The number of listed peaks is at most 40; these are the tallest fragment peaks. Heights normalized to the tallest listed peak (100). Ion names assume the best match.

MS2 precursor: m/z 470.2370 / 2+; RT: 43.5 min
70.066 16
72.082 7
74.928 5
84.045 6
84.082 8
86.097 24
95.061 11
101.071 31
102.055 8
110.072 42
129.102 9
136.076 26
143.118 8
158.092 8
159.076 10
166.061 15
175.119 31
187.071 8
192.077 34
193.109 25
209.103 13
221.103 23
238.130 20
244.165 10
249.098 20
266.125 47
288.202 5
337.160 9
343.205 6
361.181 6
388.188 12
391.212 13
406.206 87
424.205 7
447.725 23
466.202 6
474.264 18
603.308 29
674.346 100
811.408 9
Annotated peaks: imm(E-H2O) = 84.045, imm(L/I) = 86.097, a1 = 101.071, imm(E) = 102.055, imm(H) = 110.072, y1-NH3 = 158.092, internal GE-CO = 159.076, y1 = 175.119, internal GE = 187.071, internal HA = 209.103, a2 = 238.130, b2 = 266.125, b3 = 337.160, y3 = 361.181, y7++ = 406.206, b4 = 466.202, y4 = 474.264, y5 = 603.308, y6 = 674.346, y7 = 811.408
Candidates, best first:
* [Carbamidomethyl]-AHAELGER [0.85]
Theoretical neutral mass: 938.4570 Da
Bonds covered: 6 of 7
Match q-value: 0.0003
Neutral mass: 938.459 Da
Order taken from the database: G6-E7

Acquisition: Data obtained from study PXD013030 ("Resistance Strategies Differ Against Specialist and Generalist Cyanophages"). The proteins underwent trypsin digestion. Measured on Q Exactive (HCD).